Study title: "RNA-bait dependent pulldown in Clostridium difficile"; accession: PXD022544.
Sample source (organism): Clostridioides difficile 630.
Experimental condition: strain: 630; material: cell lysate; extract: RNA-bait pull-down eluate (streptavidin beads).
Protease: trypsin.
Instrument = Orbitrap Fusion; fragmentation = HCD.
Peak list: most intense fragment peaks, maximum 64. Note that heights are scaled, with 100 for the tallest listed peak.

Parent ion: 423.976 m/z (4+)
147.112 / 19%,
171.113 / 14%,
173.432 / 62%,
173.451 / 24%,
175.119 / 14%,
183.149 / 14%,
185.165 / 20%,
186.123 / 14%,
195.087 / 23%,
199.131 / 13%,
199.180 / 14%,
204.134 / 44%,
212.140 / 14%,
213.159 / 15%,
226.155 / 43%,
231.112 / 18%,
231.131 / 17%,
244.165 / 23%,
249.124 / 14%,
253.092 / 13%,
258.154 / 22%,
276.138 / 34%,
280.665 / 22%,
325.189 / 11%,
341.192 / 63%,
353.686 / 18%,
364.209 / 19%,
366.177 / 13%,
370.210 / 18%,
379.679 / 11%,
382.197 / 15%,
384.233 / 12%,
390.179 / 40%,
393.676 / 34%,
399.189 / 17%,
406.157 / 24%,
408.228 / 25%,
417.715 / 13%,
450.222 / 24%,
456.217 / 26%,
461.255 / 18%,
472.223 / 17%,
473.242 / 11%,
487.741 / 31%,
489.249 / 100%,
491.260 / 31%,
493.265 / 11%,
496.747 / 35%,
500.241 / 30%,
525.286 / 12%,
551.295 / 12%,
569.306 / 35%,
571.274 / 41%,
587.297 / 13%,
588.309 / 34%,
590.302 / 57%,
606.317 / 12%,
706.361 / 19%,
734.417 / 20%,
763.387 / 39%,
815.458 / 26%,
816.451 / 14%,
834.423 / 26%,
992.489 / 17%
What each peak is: 489.249: b(4) | 341.192: y(3) | 204.134: y(2) | 390.179: b(3) | 763.387: y(7) | 496.747: y(10)²⁺ | 569.306: y(5) | 276.138: b(2) | 588.309: b(5) | 487.741: y(10)-H2O²⁺ | 456.217: y(4) | 834.423: y(8) | 195.087: GH internal | 185.165: VI-CO internal | 706.361: y(6) | 147.112: y(1) | 353.686: y(6)²⁺ | 461.255: a(4) | 472.223: b(4)-NH3 | 992.489: y(10) | 382.197: y(7)²⁺ | 213.159: VI internal | 212.140: b(2)-CH4SO | 186.123: y(2)-H2O | 171.113: IG internal | 366.177: HID internal | 417.715: y(8)²⁺ | 253.092: DH internal | 551.295: y(5)-H2O
Peptide: M(+15.99)KNVVIGTAGHIDHGK
Estimated confidence: 99%
PTMs: oxidation on M1; Formula: C72H121N23O22S; Intensity explained: 50%; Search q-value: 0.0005; Protein: Selenocysteine-specific elongation factor (selB, Q182I0); Protein positions: 1-16; Species: Clostridioides difficile; Measured neutral mass: 1691.875 Da; Order taken from the database: M1-K2, G7-T8